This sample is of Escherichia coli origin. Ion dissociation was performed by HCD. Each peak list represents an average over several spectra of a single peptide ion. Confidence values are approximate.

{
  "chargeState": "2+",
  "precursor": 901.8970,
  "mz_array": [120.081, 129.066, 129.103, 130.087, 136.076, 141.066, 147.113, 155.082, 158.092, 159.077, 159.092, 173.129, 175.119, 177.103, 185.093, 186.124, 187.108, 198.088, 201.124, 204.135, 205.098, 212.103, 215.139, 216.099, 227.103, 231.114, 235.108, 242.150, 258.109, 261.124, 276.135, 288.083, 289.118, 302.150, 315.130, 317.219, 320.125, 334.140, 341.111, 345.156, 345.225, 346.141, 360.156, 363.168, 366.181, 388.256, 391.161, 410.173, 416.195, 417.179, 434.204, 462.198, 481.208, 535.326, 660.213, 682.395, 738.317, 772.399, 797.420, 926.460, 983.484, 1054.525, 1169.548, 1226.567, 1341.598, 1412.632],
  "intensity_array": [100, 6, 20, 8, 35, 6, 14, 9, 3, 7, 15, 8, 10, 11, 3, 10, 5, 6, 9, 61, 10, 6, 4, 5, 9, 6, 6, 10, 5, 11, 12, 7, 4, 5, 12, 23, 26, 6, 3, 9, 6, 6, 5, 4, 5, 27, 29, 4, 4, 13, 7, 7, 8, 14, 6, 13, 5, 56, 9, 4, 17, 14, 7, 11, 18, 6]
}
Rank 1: AGFDAN[Deamidated]GDAGEDFFAIGK
Estimated confidence: 99%
PTMs: deamidation on N6
Calculated monoisotopic mass: 1801.7795 Da
Cleavages seen: 16 of 17
Protein's organism: Escherichia coli
What each peak is: 120.081 -> imm F; 204.135 -> y2; 391.161 -> b4; 388.256 -> y4; 320.125 -> internal-GFD; 317.219 -> y3; 129.103 -> y1-H2O; 1341.598 -> y13; 983.484 -> y9; 1054.525 -> y10; 147.113 -> y1; 535.326 -> y5; 682.395 -> y6; 276.135 -> b3; 1226.567 -> y12; 177.103 -> internal-GF-CO; 205.098 -> internal-GF; 186.124 -> y2-H2O; 242.150 -> internal-AIG; 797.420 -> y7; 481.208 -> internal-DFFA; 130.087 -> y1-NH3; 434.204 -> a5; 1169.548 -> y11; 462.198 -> b5; 288.083 -> internal-N[Deamidated]GD; 1412.632 -> y14; 129.066 -> b2; 334.140 -> internal-FDA; 258.109 -> internal-AGE; 366.181 -> internal-FFA; 187.108 -> y2-NH3; 410.173 -> internal-DFF; 926.460 -> y8; 363.168 -> a4